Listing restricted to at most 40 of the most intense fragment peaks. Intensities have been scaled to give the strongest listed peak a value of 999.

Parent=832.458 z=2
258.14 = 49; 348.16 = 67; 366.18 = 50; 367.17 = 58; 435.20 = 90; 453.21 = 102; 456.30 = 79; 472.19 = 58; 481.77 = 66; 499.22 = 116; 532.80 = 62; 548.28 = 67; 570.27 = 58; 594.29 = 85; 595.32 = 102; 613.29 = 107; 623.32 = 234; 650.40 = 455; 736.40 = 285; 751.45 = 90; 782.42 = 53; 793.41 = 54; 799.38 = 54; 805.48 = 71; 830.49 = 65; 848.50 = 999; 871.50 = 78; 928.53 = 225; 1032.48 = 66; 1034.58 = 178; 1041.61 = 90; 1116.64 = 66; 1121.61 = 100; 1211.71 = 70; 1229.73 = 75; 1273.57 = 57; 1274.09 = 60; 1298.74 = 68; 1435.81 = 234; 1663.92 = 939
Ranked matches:
#1 DIHSGLIGPLLIC[+57.0215]QK - 0.90
Modified residues: carbamidomethylation on C13
Formula: C74H126N20O21S
Monoisotopic mass: 1662.9127 Da
Explained intensity: 50%
Protein: Coagulation factor V (F5, P12259)
Location: 1739-1753
Species: Homo sapiens
Precursor neutral mass: 1662.901 Da
Peak identities: 1663.92 (parent), 736.40 (b(7)), 623.32 (b(6)), 1435.81 (y(13)), 928.53 (y(8)), 453.21 (b(4)), 595.32 (a(6)), 1041.61 (y(9)), 435.20 (y(3)), 871.50 (y(7)), 1229.73 (b(12)), 1211.71 (y(11)), 1298.74 (y(12)), 548.28 (y(4)), 348.16 (b(3)-H2O), 1116.64 (b(11)), 793.41 (b(8)), 366.18 (b(3)), 258.14 (y(2)-NH3)

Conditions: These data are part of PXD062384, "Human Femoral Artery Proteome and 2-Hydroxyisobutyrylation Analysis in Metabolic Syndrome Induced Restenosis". Species of origin: Homo sapiens. Digestion was done with trypsin. Instrument | timsTOF Pro. Fragment peaks have been charge-reduced to 1+ wherever their charge could be determined.